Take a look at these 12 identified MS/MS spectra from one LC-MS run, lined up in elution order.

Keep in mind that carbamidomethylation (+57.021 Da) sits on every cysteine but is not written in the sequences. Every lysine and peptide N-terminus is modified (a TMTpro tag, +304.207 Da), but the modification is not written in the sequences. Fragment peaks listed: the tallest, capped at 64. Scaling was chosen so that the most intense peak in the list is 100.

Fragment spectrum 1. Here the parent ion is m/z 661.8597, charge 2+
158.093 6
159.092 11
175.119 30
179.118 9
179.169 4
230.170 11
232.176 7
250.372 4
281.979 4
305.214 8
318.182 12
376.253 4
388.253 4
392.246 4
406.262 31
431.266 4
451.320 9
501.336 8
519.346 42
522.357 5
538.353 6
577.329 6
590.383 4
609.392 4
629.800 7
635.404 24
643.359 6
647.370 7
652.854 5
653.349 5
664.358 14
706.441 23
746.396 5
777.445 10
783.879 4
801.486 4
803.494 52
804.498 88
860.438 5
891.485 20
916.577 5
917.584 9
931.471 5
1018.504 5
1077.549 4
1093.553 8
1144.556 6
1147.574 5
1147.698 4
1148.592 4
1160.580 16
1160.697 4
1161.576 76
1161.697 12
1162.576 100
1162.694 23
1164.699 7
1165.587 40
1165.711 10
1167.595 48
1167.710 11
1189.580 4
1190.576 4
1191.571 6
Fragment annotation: 175.119 y1, 891.485 b6, 664.358 b4, 159.092 immonium W, 777.445 b5, 305.214 tag ion, 577.329 b3, 158.093 y1-NH3, 860.438 y7, 653.349 precursor-NH3++, 931.471 y8, 652.854 precursor-H2O++, 746.396 y6, 1148.592 b8, 392.246 b1, 1077.549 b7
Peptide call: SANSINWAR, probability 0.90

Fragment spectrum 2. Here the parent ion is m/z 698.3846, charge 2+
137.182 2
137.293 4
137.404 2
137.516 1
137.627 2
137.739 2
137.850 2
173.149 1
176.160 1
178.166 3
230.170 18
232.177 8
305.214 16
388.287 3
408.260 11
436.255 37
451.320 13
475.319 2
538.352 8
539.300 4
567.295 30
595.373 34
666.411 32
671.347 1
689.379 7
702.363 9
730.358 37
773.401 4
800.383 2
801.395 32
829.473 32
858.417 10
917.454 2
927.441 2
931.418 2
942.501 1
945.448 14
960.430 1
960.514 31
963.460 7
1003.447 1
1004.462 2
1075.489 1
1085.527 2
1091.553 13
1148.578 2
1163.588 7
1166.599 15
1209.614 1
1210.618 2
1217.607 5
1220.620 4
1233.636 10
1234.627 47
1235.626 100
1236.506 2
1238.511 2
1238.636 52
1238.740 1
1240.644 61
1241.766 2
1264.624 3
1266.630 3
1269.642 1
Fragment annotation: 730.358 b3, 436.255 b1, 595.373 y3, 666.411 y4, 801.395 b4, 829.473 y5, 960.514 y6, 567.295 b2, 305.214 tag ion, 945.448 b6, 451.320 y1, 408.260 a1, 858.417 b5, 702.363 a3, 538.352 y2, 689.379 precursor-H2O++, 539.300 a2, 773.401 a4, 927.441 b6-H2O, 917.454 a6, 942.501 y6-H2O
Peptide call: MMYAGSK, probability 0.99

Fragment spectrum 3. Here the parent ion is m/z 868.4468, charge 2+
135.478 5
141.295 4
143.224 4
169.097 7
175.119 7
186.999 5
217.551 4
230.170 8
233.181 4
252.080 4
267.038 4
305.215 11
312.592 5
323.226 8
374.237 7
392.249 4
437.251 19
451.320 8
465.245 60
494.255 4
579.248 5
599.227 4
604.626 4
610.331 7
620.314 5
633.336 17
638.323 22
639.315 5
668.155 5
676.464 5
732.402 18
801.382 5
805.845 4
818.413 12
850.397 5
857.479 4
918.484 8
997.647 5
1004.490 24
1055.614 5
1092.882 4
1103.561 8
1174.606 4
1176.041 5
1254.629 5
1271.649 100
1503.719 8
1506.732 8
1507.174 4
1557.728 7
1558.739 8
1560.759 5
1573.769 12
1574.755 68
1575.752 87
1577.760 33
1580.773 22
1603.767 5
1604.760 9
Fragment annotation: 1271.649 y13, 465.245 b1, 1004.490 y10, 437.251 a1, 732.402 b4, 633.336 b3, 818.413 y9, 305.215 tag ion, 918.484 b5, 1103.561 y11, 175.119 y1, 801.382 y9-NH3, 1254.629 y13-NH3, 1174.606 y12
Peptide call: CPAVWNGSGAVSAR, probability 0.90

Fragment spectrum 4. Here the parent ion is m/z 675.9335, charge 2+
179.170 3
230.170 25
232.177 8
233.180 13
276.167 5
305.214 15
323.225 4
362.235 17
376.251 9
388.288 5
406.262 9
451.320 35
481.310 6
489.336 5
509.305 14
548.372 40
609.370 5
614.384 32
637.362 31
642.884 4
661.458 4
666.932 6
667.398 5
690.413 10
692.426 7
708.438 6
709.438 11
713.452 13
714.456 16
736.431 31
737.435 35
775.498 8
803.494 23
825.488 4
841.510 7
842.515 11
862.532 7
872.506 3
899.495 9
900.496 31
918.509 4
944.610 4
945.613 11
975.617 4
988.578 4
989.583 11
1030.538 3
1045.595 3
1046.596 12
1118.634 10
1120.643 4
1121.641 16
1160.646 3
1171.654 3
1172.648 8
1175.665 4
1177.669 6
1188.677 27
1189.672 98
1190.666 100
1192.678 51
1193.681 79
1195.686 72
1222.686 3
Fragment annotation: 548.372 y2, 451.320 y1, 803.494 b5, 305.214 tag ion, 690.413 b4, 376.251 b1, 775.498 y4, 862.532 y5, 666.932 precursor-H2O++, 489.336 b2, 661.458 y3, 975.617 y6
Peptide call: ALSNLPK, probability 0.90

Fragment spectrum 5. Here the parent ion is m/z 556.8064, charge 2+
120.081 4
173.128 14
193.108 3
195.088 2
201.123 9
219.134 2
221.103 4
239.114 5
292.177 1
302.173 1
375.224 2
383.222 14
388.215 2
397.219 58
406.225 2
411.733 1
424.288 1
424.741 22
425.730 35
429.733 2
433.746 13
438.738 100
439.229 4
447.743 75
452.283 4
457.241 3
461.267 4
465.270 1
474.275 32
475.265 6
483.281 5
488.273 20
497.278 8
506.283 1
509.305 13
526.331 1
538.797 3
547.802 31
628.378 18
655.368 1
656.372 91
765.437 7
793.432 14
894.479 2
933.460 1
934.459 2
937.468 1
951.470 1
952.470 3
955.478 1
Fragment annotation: 438.738 b5-H2O++, 656.372 b3, 447.743 b5++, 397.219 b4++, 547.802 precursor-H2O++, 488.273 b6-H2O++, 628.378 a3, 793.432 b4, 509.305 b2, 201.123 y2-H2O, 497.278 b6++, 765.437 a4, 239.114 int HT, 221.103 int HT-H2O, 120.081 immonium F, 439.229 y4-H2O, 452.283 b1, 457.241 y4, 388.215 b4-H2O++, 219.134 y2, 894.479 b5, 302.173 y3-H2O, 424.288 a1
Peptide call: FGFHTVT, probability 0.95

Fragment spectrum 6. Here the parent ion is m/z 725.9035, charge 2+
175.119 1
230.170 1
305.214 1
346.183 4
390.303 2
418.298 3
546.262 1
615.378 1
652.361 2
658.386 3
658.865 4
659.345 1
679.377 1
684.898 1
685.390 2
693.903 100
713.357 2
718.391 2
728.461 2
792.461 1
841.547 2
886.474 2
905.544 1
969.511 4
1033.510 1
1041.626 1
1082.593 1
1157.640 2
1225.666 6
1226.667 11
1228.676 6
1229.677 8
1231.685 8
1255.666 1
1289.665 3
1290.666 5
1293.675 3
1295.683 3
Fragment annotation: 693.903 precursor-CH4SO++, 346.183 y3, 969.511 y9-CH4SO, 418.298 b1, 390.303 a1, 886.474 y8, 841.547 b5-CH4SO, 728.461 b4-CH4SO, 1033.510 y9, 792.461 b4, 905.544 b5, 175.119 y1, 679.377 b3, 659.345 y6, 1041.626 b7-CH4SO, 305.214 tag ion, 546.262 y5, 615.378 b3-CH4SO
Peptide call: LM[+15.9949]NLLAENGR, probability 0.90

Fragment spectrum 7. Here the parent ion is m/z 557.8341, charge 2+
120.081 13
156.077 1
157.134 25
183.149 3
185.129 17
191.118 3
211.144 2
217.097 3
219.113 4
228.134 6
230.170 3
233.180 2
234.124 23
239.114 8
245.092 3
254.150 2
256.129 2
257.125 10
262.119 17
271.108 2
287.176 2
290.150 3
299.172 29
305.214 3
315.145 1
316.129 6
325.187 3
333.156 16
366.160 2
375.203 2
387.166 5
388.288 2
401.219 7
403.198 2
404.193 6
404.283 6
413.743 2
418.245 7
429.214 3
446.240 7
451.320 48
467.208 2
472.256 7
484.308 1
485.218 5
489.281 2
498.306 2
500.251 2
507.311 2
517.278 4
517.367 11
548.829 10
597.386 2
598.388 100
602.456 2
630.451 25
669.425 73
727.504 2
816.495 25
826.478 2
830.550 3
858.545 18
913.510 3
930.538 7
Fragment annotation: 630.451 b3, 858.545 b5, 517.367 b2, 548.829 precursor-H2O++, 257.125 y2, 239.114 y2-H2O, 404.283 b1, 485.218 y4, 305.214 tag ion, 830.550 a5, 498.306 b6++, 467.208 y4-H2O, 727.504 b4, 602.456 a3
Peptide call: VLIPMHT, probability 0.98

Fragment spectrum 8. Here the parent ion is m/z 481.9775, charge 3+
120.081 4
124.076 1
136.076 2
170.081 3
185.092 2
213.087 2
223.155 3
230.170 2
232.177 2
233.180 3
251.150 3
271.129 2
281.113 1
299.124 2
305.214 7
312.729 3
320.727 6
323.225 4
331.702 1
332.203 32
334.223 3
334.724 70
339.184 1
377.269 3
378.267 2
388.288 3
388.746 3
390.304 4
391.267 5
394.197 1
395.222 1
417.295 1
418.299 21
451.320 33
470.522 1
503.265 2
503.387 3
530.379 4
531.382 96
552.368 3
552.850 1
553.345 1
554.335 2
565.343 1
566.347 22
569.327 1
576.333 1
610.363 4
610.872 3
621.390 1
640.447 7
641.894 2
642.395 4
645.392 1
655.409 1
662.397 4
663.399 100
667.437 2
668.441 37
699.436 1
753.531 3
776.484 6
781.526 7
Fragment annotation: 663.399 y3, 531.382 b2, 334.724 b3++, 668.441 b3, 451.320 y1, 332.203 y3++, 566.347 y2, 418.299 b1, 640.447 a3, 781.526 b4, 305.214 tag ion, 776.484 y4, 391.267 b4++, 390.304 a1, 503.387 a2, 251.150 int IH, 388.746 y4++, 223.155 int IH-CO, 753.531 a4, 185.092 int PD-CO, 213.087 int PD, 645.392 y3-H2O
Peptide call: LIHLPDK, probability 0.99

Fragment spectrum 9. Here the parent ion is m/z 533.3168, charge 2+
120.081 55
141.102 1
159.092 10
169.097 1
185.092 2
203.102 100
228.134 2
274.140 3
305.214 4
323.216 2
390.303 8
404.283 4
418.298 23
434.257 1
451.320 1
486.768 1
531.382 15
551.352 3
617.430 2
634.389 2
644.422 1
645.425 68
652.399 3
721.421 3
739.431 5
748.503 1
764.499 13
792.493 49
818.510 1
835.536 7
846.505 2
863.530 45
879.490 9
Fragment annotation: 203.102 y2, 645.425 b3, 120.081 immonium F, 792.493 b4, 863.530 b5, 418.298 b1, 531.382 b2, 764.499 a4, 390.303 a1, 835.536 a5, 305.214 tag ion, 274.140 y3, 185.092 y2-H2O, 617.430 a3, 228.134 int IN, 846.505 b5-NH3, 169.097 int AP, 141.102 int AP-CO
Peptide call: IINFAPS, probability 0.95

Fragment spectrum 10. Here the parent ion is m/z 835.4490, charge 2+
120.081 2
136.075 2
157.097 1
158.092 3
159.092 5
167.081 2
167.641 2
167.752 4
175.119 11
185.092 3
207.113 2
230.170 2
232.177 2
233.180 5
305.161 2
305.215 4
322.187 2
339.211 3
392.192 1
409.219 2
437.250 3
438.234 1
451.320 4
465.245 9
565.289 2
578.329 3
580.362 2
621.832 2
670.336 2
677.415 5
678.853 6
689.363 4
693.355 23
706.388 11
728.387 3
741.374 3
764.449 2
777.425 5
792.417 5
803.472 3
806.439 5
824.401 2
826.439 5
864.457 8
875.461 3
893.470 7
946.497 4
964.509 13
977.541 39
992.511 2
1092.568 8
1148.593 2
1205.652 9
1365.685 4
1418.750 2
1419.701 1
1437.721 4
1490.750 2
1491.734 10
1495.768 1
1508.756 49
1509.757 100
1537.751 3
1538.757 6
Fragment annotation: 977.541 y9, 693.355 b3, 964.509 b6, 706.388 y6, 175.119 y1, 1205.652 y11, 465.245 b1, 864.457 y8, 1092.568 y10, 893.470 b5, 806.439 b4, 777.425 y7, 826.439 precursor-H2O++, 689.363 y6-NH3, 946.497 b6-H2O, 305.215 tag ion, 578.329 b2, 875.461 b5-H2O, 437.250 a1, 158.092 y1-NH3, 185.092 int PS, 409.219 y3, 1148.593 b8, 120.081 immonium F, 167.081 int PS-H2O, 322.187 y2, 305.161 y2-NH3, 157.097 int PS-CO, 392.192 y3-NH3, 1495.768 b11
Peptide call: CLDLSAPSISFR, probability 0.99

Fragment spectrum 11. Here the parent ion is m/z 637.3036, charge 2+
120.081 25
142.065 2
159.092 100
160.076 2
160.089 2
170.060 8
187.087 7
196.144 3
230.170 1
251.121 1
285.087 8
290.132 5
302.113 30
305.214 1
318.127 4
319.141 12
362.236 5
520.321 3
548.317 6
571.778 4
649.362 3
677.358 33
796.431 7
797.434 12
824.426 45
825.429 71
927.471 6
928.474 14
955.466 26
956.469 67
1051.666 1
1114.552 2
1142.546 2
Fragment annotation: 159.092 immonium W, 824.426 b4, 677.358 b3, 302.113 y2-NH3, 955.466 b5, 120.081 immonium F, 319.141 y2, 796.431 a4, 927.471 a5, 548.317 b2, 290.132 int MW-CO, 362.236 b1, 318.127 int MW, 649.362 a3, 520.321 a2, 305.214 tag ion
Peptide call: GWEFMWN, probability 0.95

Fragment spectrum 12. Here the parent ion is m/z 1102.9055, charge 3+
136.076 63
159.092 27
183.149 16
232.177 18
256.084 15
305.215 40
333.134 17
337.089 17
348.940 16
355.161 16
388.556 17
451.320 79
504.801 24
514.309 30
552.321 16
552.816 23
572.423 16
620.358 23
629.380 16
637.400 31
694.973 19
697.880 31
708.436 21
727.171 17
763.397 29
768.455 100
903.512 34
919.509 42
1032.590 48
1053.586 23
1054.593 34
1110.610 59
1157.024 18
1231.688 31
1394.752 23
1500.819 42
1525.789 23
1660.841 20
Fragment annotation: 768.455 y4, 451.320 y1, 136.076 immonium Y, 1110.610 y8, 1032.590 b7, 919.509 b6, 305.215 tag ion, 1231.688 b9, 1525.789 b11, 1053.586 y7, 620.358 b3, 1394.752 b10
Peptide call: VTN[+0.9840]GELLAQYMAEAASELGPSTPYGK, probability 0.85; something unlisted, probability 0.15

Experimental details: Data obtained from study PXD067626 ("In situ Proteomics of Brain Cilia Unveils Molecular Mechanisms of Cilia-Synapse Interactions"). Source species: Mus musculus. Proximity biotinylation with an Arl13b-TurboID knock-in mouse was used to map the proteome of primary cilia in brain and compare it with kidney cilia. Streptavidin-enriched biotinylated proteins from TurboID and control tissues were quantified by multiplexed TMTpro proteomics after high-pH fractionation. The enzyme used for digestion was trypsin. Fragmentation used: HCD.